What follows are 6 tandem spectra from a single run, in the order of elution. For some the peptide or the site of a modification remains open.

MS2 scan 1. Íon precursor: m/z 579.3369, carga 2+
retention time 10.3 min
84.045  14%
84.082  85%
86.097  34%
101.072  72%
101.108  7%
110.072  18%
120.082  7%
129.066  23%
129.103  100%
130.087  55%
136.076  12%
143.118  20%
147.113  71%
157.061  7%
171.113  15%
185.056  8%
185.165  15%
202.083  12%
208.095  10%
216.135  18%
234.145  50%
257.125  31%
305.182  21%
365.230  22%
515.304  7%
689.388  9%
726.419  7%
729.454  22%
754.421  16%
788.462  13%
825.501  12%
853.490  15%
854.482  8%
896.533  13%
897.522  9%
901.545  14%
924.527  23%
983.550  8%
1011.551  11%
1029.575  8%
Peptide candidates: {"GAQLVREVASK": "high, 99%"}
Chemical formula: C49H88N16O16
Monoisotopic mass: 1156.6564 Da
Protein: Chaperonin GroEL (groEL, A0A0K2G9S5)
Taxon: Nitrospira moscoviensis
Peptide ends: one end was not made by the enzyme
Fragment annotation:
84.045  14% [immonium E-H2O]
84.082  85% [immonium K-NH3]
86.097  34% [immonium L/I]
101.072  72% [a2]
101.108  7% [immonium K]
110.072  18% [none]
120.082  7% [none]
129.066  23% [b2]
129.103  100% [y1-H2O]
130.087  55% [y1-NH3]
136.076  12% [none]
143.118  20% [int VA-CO]
147.113  71% [y1]
157.061  7% [none]
171.113  15% [int VA]
185.056  8% [none]
185.165  15% [none]
202.083  12% [none]
208.095  10% [none]
216.135  18% [y2-H2O]
234.145  50% [y2]
257.125  31% [b3]
305.182  21% [y3]
365.230  22% [none]
515.304  7% [y9²⁺]
689.388  9% [y6]
726.419  7% [none]
729.454  22% [none]
754.421  16% [b7]
788.462  13% [y7]
825.501  12% [none]
853.490  15% [b8]
854.482  8% [none]
896.533  13% [a9]
897.522  9% [none]
901.545  14% [y8]
924.527  23% [b9]
983.550  8% [none]
1011.551  11% [b10]
1029.575  8% [none]

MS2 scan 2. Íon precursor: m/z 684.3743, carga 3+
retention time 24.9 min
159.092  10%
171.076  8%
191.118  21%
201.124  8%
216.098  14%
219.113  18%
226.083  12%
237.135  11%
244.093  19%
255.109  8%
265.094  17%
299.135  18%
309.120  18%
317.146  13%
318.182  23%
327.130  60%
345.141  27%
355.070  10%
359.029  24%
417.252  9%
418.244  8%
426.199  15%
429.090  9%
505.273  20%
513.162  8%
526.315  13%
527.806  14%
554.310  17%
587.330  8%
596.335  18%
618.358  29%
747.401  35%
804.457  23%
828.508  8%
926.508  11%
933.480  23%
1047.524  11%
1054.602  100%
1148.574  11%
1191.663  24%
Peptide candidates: {"(fo)-TNTVGFIVHPEANRVQIK": "low, 40%"}
Fragment annotation:
159.092  10% [none]
171.076  8% [none]
191.118  21% [none]
201.124  8% [int TV]
216.098  14% [a2]
219.113  18% [none]
226.083  12% [b2-H2O]
237.135  11% [int VH]
244.093  19% [b2]
255.109  8% [none]
265.094  17% [none]
299.135  18% [none]
309.120  18% [none]
317.146  13% [a3]
318.182  23% [int GFI]
327.130  60% [b3-H2O]
345.141  27% [b3]
355.070  10% [none]
359.029  24% [none]
417.252  9% [int VGFI]
418.244  8% [none]
426.199  15% [b4-H2O]
429.090  9% [none]
505.273  20% [none]
513.162  8% [none]
526.315  13% [none]
527.806  14% [y9²⁺]
554.310  17% [none]
587.330  8% [y10-H2O²⁺]
596.335  18% [y10²⁺]
618.358  29% [none]
747.401  35% [none]
804.457  23% [y14²⁺]
828.508  8% [y7]
926.508  11% [none]
933.480  23% [none]
1047.524  11% [none]
1054.602  100% [y9]
1148.574  11% [none]
1191.663  24% [y10]

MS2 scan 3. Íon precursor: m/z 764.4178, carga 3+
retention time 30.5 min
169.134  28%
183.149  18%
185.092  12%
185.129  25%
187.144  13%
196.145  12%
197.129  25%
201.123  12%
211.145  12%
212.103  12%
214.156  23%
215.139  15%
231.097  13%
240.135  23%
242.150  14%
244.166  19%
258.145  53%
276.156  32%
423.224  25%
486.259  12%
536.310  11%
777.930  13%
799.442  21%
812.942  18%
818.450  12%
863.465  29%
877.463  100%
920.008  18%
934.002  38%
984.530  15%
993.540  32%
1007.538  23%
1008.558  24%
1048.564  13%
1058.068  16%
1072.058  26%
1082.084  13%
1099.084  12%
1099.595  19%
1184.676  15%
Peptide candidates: {"ALAQQVRERLATESAELFEK selected as M+2": "fairly high, 90%"}
Chemical formula: C99H165N29O33
Monoisotopic mass: 2288.2125 Da
Protein: Bifunctional protein FolD (folD, A0A0K2G8C4)
Taxon: Nitrospira moscoviensis
Fragment annotation:
169.134  28% [none]
183.149  18% [none]
185.092  12% [none]
185.129  25% [b2]
187.144  13% [none]
196.145  12% [none]
197.129  25% [none]
201.123  12% [none]
211.145  12% [none]
212.103  12% [none]
214.156  23% [none]
215.139  15% [none]
231.097  13% [int TE]
240.135  23% [none]
242.150  14% [none]
244.166  19% [none]
258.145  53% [y2-H2O]
276.156  32% [y2]
423.224  25% [y3]
486.259  12% [none]
536.310  11% [y4]
777.930  13% [none]
799.442  21% [none]
812.942  18% [b15²⁺]
818.450  12% [none]
863.465  29% [none]
877.463  100% [b16²⁺]
920.008  18% [none]
934.002  38% [b17²⁺]
984.530  15% [none]
993.540  32% [none]
1007.538  23% [b18²⁺]
1008.558  24% [none]
1048.564  13% [none]
1058.068  16% [none]
1072.058  26% [b19²⁺]
1082.084  13% [none]
1099.084  12% [none]
1099.595  19% [none]
1184.676  15% [none]

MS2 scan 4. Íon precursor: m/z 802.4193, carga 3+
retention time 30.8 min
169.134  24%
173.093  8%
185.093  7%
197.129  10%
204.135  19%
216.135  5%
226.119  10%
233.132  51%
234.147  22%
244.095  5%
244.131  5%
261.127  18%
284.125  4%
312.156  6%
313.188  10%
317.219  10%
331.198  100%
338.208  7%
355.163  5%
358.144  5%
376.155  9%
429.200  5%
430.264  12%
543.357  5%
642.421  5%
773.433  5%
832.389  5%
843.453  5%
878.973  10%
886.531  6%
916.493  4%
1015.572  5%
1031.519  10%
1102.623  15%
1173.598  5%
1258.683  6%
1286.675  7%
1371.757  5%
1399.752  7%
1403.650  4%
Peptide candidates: {"M(ox)LDQEPRLGLTYDDVVLVPSK selected as M+1": "fairly high, 85%"}
Chemical formula: C106H174N26O35S
Monoisotopic mass: 2403.2356 Da
Protein: Inosine-5'-monophosphate dehydrogenase (guaB, A0A0K2G9X3)
Taxon: Nitrospira moscoviensis
Fragment annotation:
169.134  24% [none]
173.093  8% [none]
185.093  7% [int PS]
197.129  10% [b2-CH4SO]
204.135  19% [none]
216.135  5% [y2-H2O]
226.119  10% [none]
233.132  51% [a2]
234.147  22% [y2]
244.095  5% [int DQ]
244.131  5% [none]
261.127  18% [b2]
284.125  4% [none]
312.156  6% [b3-CH4SO]
313.188  10% [y3-H2O]
317.219  10% [none]
331.198  100% [y3]
338.208  7% [none]
355.163  5% [int QEP]
358.144  5% [b3-H2O]
376.155  9% [b3]
429.200  5% [int DDVV]
430.264  12% [y4]
543.357  5% [y5]
642.421  5% [y6]
773.433  5% [none]
832.389  5% [b14²⁺]
843.453  5% [none]
878.973  10% [none]
886.531  6% [none]
916.493  4% [none]
1015.572  5% [none]
1031.519  10% [none]
1102.623  15% [none]
1173.598  5% [none]
1258.683  6% [none]
1286.675  7% [none]
1371.757  5% [none]
1399.752  7% [none]
1403.650  4% [none]

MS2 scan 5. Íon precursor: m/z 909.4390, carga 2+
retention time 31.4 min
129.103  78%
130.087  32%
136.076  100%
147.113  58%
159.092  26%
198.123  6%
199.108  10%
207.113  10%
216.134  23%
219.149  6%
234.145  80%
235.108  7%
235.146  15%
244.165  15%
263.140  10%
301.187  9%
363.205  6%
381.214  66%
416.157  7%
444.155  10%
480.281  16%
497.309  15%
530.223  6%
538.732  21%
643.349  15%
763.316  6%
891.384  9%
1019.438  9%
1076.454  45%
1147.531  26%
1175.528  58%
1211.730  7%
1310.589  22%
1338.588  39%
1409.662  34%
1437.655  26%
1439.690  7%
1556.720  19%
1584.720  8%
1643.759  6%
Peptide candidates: {"(fo)-DNWYRGAQGVYVFSK": "low, 50%"}
Fragment annotation:
129.103  78% [y1-H2O]
130.087  32% [y1-NH3]
136.076  100% [immonium Y]
147.113  58% [y1]
159.092  26% [immonium W]
198.123  6% [none]
199.108  10% [none]
207.113  10% [int FS-CO]
216.134  23% [y2-H2O]
219.149  6% [none]
234.145  80% [y2]
235.108  7% [int FS]
235.146  15% [int VY-CO]
244.165  15% [none]
263.140  10% [int VY]
301.187  9% [none]
363.205  6% [y3-H2O]
381.214  66% [y3]
416.157  7% [a3]
444.155  10% [b3]
480.281  16% [y4]
497.309  15% [none]
530.223  6% [b9-NH3²⁺]
538.732  21% [b9²⁺]
643.349  15% [y5]
763.316  6% [b5]
891.384  9% [b7]
1019.438  9% [b8]
1076.454  45% [b9]
1147.531  26% [a10]
1175.528  58% [b10]
1211.730  7% [none]
1310.589  22% [a11]
1338.588  39% [b11]
1409.662  34% [a12]
1437.655  26% [b12]
1439.690  7% [none]
1556.720  19% [a13]
1584.720  8% [b13]
1643.759  6% [none]

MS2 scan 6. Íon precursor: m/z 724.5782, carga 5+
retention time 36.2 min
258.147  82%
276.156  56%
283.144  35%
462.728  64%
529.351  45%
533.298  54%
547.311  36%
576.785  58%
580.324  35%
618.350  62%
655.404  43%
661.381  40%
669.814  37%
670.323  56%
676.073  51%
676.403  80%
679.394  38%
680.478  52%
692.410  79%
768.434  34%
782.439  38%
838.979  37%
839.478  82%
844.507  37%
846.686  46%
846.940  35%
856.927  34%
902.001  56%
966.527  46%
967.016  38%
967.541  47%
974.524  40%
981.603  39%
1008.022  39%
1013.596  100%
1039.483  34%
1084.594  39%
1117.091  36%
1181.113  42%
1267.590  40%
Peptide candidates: {"SFVFVYQRPRVAILSTGDELADLDERFSEEK selected as M+2": "fairly high, 90%"}
Chemical formula: C162H250N42O52
Monoisotopic mass: 3615.8209 Da
Protein: Molybdopterin molybdenumtransferase (moeA, A0A0K2GGH8)
Taxon: Nitrospira moscoviensis
Fragment annotation:
258.147  82% [y2-H2O]
276.156  56% [y2]
283.144  35% [none]
462.728  64% [y7²⁺]
529.351  45% [none]
533.298  54% [none]
547.311  36% [none]
576.785  58% [y9²⁺]
580.324  35% [b5]
618.350  62% [none]
655.404  43% [none]
661.381  40% [none]
669.814  37% [y11²⁺]
670.323  56% [none]
676.073  51% [none]
676.403  80% [none]
679.394  38% [none]
680.478  52% [none]
692.410  79% [none]
768.434  34% [none]
782.439  38% [b13²⁺]
838.979  37% [b14²⁺]
839.478  82% [b14²⁺ isotope]
844.507  37% [none]
846.686  46% [none]
846.940  35% [none]
856.927  34% [none]
902.001  56% [none]
966.527  46% [none]
967.016  38% [none]
967.541  47% [none]
974.524  40% [none]
981.603  39% [none]
1008.022  39% [none]
1013.596  100% [none]
1039.483  34% [y8]
1084.594  39% [none]
1117.091  36% [none]
1181.113  42% [none]
1267.590  40% [y10]

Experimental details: In terms of species, the sample is from Nitrospira moscoviensis. The sample: strain: M-1; genome: NZ_CP011801.1; material: cells; medium: NOB mineral salts medium with nitrite; setting: membrane bioreactor, steady state; extract: membrane protein fraction (DDM solubilised). Protease used: trypsin. Source instrument: Q Exactive.